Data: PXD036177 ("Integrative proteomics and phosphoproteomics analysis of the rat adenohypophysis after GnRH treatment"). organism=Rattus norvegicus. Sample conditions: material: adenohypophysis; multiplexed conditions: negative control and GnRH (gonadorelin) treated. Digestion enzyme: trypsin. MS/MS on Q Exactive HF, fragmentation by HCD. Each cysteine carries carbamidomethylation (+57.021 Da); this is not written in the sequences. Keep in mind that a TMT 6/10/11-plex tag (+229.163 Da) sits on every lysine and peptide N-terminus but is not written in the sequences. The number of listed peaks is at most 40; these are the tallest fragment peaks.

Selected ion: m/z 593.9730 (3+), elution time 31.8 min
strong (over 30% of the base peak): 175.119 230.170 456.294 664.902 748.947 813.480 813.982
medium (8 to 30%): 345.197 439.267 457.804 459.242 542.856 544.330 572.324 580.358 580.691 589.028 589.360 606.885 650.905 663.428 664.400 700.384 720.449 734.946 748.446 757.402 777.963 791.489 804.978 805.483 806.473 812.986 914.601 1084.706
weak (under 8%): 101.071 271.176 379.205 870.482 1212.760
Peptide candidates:
1) MNHFGCLEDAK - 60%
2) DNPQHGRGREPMR picked at isotope +1 - 5%
More than one peptide fits the precursor and some of the fragments.
Observed mass: 1778.897 Da
Peaks accounted for (top candidate): 230.170 tag ion, 544.330 y3-H2O